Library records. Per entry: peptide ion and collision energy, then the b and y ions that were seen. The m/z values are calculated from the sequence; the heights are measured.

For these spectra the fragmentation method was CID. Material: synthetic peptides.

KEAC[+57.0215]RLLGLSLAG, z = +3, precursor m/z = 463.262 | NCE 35
mz[147.076]=11 (y2)
mz[165.095]=1 (b3++)
mz[245.110]=1 (b4++)
mz[258.145]=1 (b2)
mz[260.160]=3 (y3)
mz[323.160]=1 (b5++)
mz[329.182]=1 (b3)
mz[347.193]=4 (y4)
mz[379.703]=1 (b6++)
mz[436.245]=3 (b7++)
mz[460.277]=1 (y5)
mz[464.755]=1 (b8++)
mz[489.213]=1 (b4)
mz[517.298]=1 (y6)
mz[521.297]=13 (b9++)
mz[530.303]=3 (y10++)
mz[564.813]=19 (b10++)
mz[565.821]=14 (y11++)
mz[630.342]=1 (y12++)
mz[630.382]=1 (y7)
mz[645.314]=1 (b5)
mz[656.874]=100 (b12++)
mz[743.466]=1 (y8)
mz[758.398]=1 (b6)
mz[871.482]=1 (b7)
mz[928.503]=1 (b8)
mz[1130.635]=1 (y11)

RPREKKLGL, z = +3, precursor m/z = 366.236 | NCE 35
mz[132.102]=19 (y1)
mz[189.123]=26 (y2)
mz[205.635]=14 (b3++)
mz[215.655]=1 (y4++)
mz[254.161]=17 (b2)
mz[270.156]=20 (b4++)
mz[279.702]=2 (y5++)
mz[302.207]=7 (y3)
mz[334.204]=16 (b5++)
mz[344.224]=1 (y6++)
mz[398.251]=59 (b6++)
mz[410.262]=5 (b3)
mz[422.274]=8 (y7++)
mz[430.302]=7 (y4)
mz[454.793]=65 (b7++)
mz[470.801]=55 (y8++)
mz[483.304]=100 (b8++)
mz[539.305]=3 (b4)
mz[558.397]=10 (y5)
mz[667.400]=2 (b5)
mz[687.440]=4 (y6)
mz[795.495]=1 (b6)
mz[908.579]=1 (b7)
mz[940.594]=1 (y8)

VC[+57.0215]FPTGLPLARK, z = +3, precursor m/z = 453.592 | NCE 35
mz[147.113]=1 (y1)
mz[152.111]=1 (y2++)
mz[244.171]=1 (y4++)
mz[260.106]=21 (b2)
mz[292.698]=19 (y5++)
mz[303.214]=1 (y2)
mz[349.240]=1 (y6++)
mz[374.251]=2 (y3)
mz[377.750]=1 (y7++)
mz[407.175]=4 (b3)
mz[428.274]=1 (y8++)
mz[476.801]=21 (y9++)
mz[487.335]=3 (y4)
mz[504.228]=1 (b4)
mz[550.335]=100 (y10++)
mz[584.388]=16 (y5)
mz[605.275]=1 (b5)
mz[606.832]=1 (b11++)
mz[630.350]=32 (y11++)
mz[662.297]=9 (b6)
mz[697.472]=1 (y6)
mz[754.493]=1 (y7)
mz[775.381]=4 (b7)
mz[855.541]=1 (y8)
mz[872.433]=1 (b8)
mz[952.594]=1 (y9)

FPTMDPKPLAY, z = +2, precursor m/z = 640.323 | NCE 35
mz[182.081]=2 (y1)
mz[245.128]=5 (b2)
mz[253.118]=6 (y2)
mz[296.179]=1 (y5++)
mz[346.176]=5 (b3)
mz[366.202]=1 (y3)
mz[402.219]=1 (y7++)
mz[409.199]=1 (b7++)
mz[463.255]=19 (y4)
mz[477.217]=5 (b4)
mz[514.268]=6 (b9++)
mz[518.263]=2 (y9++)
mz[549.786]=49 (b10++)
mz[566.789]=32 (y10++)
mz[591.350]=4 (y5)
mz[592.244]=79 (b5)
mz[688.403]=100 (y6)
mz[689.296]=27 (b6)
mz[803.430]=11 (y7)
mz[817.391]=11 (b7)
mz[914.444]=1 (b8)
mz[934.470]=11 (y8)
mz[1027.528]=6 (b9)
mz[1035.518]=13 (y9)
mz[1098.565]=11 (b10)
mz[1132.571]=1 (y10)

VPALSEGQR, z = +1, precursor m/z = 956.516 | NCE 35
mz[268.166]=1 (b3)
mz[303.178]=3 (y2)
mz[360.199]=97 (y3)
mz[381.250]=7 (b4)
mz[468.282]=15 (b5)
mz[489.242]=12 (y4)
mz[576.274]=12 (y5)
mz[597.324]=19 (b6)
mz[654.346]=14 (b7)
mz[689.358]=28 (y6)
mz[760.395]=100 (y7)
mz[782.404]=40 (b8)
mz[857.448]=11 (y8)

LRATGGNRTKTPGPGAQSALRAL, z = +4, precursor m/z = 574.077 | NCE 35
mz[171.118]=1 (b3++)
mz[180.124]=1 (y3++)
mz[203.139]=1 (y2)
mz[250.153]=1 (b5++)
mz[270.192]=3 (b2)
mz[272.184]=2 (y5++)
mz[276.160]=1 (b8+++)
mz[315.700]=1 (y6++)
mz[341.230]=4 (b3)
mz[352.540]=2 (b10+++)
mz[359.240]=11 (y3)
mz[379.730]=6 (y7++)
mz[386.223]=2 (b11+++)
mz[413.736]=8 (b8++)
mz[415.248]=2 (y8++)
mz[418.574]=5 (b12+++)
mz[437.581]=11 (b13+++)
mz[442.277]=6 (b4)
mz[456.265]=3 (y14+++)
mz[464.260]=16 (b9++)
mz[472.324]=37 (y4)
mz[488.939]=14 (b15+++)
mz[489.947]=1 (y15+++)
mz[492.285]=35 (y10++)
mz[499.299]=11 (b5)
mz[512.618]=73 (b16+++)
mz[520.796]=11 (y11++)
mz[528.307]=15 (b10++)
mz[541.981]=40 (y16+++)
mz[543.361]=68 (y5)
mz[555.304]=89 (b17+++)
mz[569.322]=1 (y12++)
mz[578.831]=3 (b11++)
mz[579.995]=1 (y17+++)
mz[584.315]=18 (b18+++)
mz[599.003]=3 (y18+++)
mz[607.994]=29 (b19+++)
mz[627.357]=5 (b12++)
mz[630.393]=100 (y6)
mz[645.689]=13 (b20+++)
mz[651.692]=4 (y20+++)
mz[655.868]=36 (b13++)
mz[670.363]=7 (b7)
mz[675.371]=16 (y21+++)
mz[683.894]=11 (y14++)
mz[697.723]=12 (b21+++)
mz[704.394]=5 (b14++)
mz[721.402]=25 (b22+++)
mz[732.905]=20 (b15++)
mz[758.452]=32 (y7)
mz[768.424]=23 (b16++)
mz[812.468]=5 (y16++)
mz[826.464]=1 (b8)
mz[829.489]=12 (y8)
mz[832.453]=14 (b17++)
mz[869.490]=5 (y17++)
mz[886.510]=12 (y9)
mz[898.000]=1 (y18++)
mz[911.488]=2 (b19++)
mz[926.511]=1 (y19++)
mz[927.512]=1 (b9)
mz[983.563]=3 (y10)
mz[1012.553]=1 (y21++)
mz[1040.585]=1 (y11)
mz[1137.637]=1 (y12)
mz[1156.655]=1 (b11)
mz[1238.685]=1 (y13)

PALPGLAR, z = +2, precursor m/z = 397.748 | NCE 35
mz[169.097]=38 (b2)
mz[175.119]=1 (y1)
mz[246.156]=1 (y2)
mz[257.161]=3 (y5++)
mz[282.181]=37 (b3)
mz[313.703]=9 (y6++)
mz[349.221]=1 (y7++)
mz[359.240]=1 (y3)
mz[379.234]=1 (b4)
mz[416.262]=3 (y4)
mz[436.255]=1 (b5)
mz[513.314]=100 (y5)
mz[549.340]=1 (b6)
mz[620.377]=1 (b7)
mz[626.398]=24 (y6)
mz[697.436]=6 (y7)

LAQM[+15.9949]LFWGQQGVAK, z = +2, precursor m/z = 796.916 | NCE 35
mz[313.187]=3 (b3)
mz[317.218]=3 (y3)
mz[344.193]=2 (y7++)
mz[374.240]=14 (y4)
mz[437.233]=1 (y8++)
mz[460.222]=9 (b4)
mz[502.298]=12 (y5)
mz[510.767]=2 (y9++)
mz[567.309]=1 (y10++)
mz[573.307]=18 (b5)
mz[630.357]=12 (y6)
mz[640.826]=3 (y11++)
mz[687.378]=99 (y7)
mz[704.856]=23 (y12++)
mz[720.375]=34 (b6)
mz[740.374]=5 (y13++)
mz[873.458]=100 (y8)
mz[906.454]=41 (b7)
mz[963.476]=8 (b8)
mz[1020.526]=76 (y9)
mz[1091.534]=11 (b9)
mz[1133.610]=22 (y10)
mz[1219.593]=12 (b10)
mz[1276.614]=4 (b11)
mz[1280.646]=13 (y11)
mz[1375.683]=30 (b12)
mz[1408.704]=1 (y12)
mz[1446.720]=13 (b13)
mz[1479.741]=1 (y13)

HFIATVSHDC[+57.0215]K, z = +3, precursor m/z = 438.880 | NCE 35
mz[143.071]=1 (b2++)
mz[147.113]=2 (y1)
mz[154.075]=1 (y2++)
mz[199.613]=5 (b3++)
mz[211.589]=1 (y3++)
mz[235.132]=1 (b4++)
mz[280.118]=14 (y4++)
mz[285.135]=39 (b2)
mz[285.655]=39 (b5++)
mz[307.143]=100 (y2)
mz[335.190]=1 (b6++)
mz[378.706]=6 (b7++)
mz[398.219]=7 (b3)
mz[422.170]=18 (y3)
mz[423.692]=9 (y7++)
mz[447.235]=7 (b8++)
mz[459.211]=9 (y8++)
mz[469.256]=14 (b4)
mz[515.753]=28 (y9++)
mz[559.229]=22 (y4)
mz[570.303]=28 (b5)
mz[584.764]=6 (b10++)
mz[589.287]=47 (y10++)
mz[646.261]=45 (y5)
mz[669.372]=13 (b6)
mz[745.330]=6 (y6)
mz[756.404]=7 (b7)
mz[846.377]=4 (y7)
mz[893.463]=1 (b8)
mz[917.415]=5 (y8)
mz[1008.490]=1 (b9)
mz[1030.499]=1 (y9)

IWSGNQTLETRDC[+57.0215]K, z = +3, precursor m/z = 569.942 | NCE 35
mz[300.171]=18 (b2)
mz[307.143]=6 (y2)
mz[340.163]=1 (y5++)
mz[387.203]=2 (b3)
mz[404.685]=1 (y6++)
mz[422.170]=1 (y3)
mz[444.224]=1 (b4)
mz[461.227]=1 (y7++)
mz[511.750]=1 (y8++)
mz[558.267]=3 (b5)
mz[575.780]=1 (y9++)
mz[578.271]=1 (y4)
mz[632.801]=1 (y10++)
mz[643.828]=1 (b11++)
mz[661.312]=6 (y11++)
mz[679.319]=1 (y5)
mz[686.326]=1 (b6)
mz[701.341]=4 (b12++)
mz[704.828]=100 (y12++)
mz[781.357]=5 (b13++)
mz[797.868]=22 (y13++)
mz[808.362]=1 (y6)
mz[900.457]=1 (b8)
mz[921.446]=1 (y7)
mz[1029.500]=1 (b9)

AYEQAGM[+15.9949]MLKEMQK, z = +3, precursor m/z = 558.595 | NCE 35
mz[235.108]=11 (b2)
mz[275.171]=1 (y2)
mz[332.178]=1 (y5++)
mz[364.150]=3 (b3)
mz[406.212]=1 (y3)
mz[492.209]=6 (b4)
mz[527.758]=2 (y8++)
mz[535.254]=11 (y4)
mz[563.246]=1 (b5)
mz[570.265]=1 (b10++)
mz[591.788]=22 (y10++)
mz[620.267]=1 (b6)
mz[634.786]=1 (b11++)
mz[655.817]=29 (y11++)
mz[663.349]=1 (y5)
mz[700.306]=1 (b12++)
mz[720.338]=100 (y12++)
mz[764.336]=1 (b13++)
mz[767.303]=1 (b7)
mz[776.433]=1 (y6)
mz[801.870]=4 (y13++)
mz[898.343]=1 (b8)
mz[907.474]=1 (y7)
mz[1011.427]=1 (b9)
mz[1182.568]=1 (y10)